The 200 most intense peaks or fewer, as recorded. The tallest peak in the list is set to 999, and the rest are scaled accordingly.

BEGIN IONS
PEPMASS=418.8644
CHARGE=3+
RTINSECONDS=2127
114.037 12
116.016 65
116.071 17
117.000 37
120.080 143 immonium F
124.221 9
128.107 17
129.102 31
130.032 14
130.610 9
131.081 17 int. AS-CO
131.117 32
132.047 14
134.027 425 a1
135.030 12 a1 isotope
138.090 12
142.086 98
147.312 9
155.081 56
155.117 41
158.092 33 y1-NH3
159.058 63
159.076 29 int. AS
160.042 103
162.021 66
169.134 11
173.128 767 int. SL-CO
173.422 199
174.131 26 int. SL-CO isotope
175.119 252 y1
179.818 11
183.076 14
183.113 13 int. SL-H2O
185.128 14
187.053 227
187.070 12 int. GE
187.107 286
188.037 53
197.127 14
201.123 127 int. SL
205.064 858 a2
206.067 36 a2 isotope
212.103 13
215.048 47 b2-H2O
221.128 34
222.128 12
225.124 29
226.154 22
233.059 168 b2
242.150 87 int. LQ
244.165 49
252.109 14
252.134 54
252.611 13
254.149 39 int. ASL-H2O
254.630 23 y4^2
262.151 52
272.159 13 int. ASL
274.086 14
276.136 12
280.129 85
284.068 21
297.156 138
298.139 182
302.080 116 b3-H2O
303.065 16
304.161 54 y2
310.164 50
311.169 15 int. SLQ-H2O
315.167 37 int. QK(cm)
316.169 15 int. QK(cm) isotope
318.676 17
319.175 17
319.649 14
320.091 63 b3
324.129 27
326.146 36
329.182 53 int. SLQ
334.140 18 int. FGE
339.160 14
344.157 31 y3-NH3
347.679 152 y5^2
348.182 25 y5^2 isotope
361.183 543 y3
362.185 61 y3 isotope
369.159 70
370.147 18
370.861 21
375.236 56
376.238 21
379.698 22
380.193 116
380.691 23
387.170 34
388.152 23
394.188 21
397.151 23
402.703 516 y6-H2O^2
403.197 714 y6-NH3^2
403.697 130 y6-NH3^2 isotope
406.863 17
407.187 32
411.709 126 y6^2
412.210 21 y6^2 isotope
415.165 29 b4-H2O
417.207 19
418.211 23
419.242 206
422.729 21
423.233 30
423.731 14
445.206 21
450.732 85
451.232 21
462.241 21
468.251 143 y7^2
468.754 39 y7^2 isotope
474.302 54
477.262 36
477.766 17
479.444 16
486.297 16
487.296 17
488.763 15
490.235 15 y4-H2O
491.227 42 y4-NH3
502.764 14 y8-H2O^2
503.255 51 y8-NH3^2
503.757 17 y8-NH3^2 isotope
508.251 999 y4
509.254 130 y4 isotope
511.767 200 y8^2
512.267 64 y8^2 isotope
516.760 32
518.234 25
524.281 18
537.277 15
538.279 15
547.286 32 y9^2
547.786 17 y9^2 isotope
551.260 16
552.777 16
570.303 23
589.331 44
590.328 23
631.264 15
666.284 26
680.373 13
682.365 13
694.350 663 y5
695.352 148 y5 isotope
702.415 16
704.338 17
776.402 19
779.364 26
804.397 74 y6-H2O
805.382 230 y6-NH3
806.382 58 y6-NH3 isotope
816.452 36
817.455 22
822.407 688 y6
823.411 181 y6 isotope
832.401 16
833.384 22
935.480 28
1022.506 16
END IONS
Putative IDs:
1. C(cm)ASLQK(cm)FGER (prob. 0.35)
2. C(cm)ASIQK(cm)FGER (prob. 0.35)
These differ only by I and L, which have the same mass.

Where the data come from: Sample organism: Homo sapiens. Sample conditions: strain: adipose-derived mesenchymal stromal cells; material: conditioned medium; treatment: none (resting); extract: proteins retained on 3 kDa filter. Enzyme: trypsin. The instrument was Orbitrap Fusion.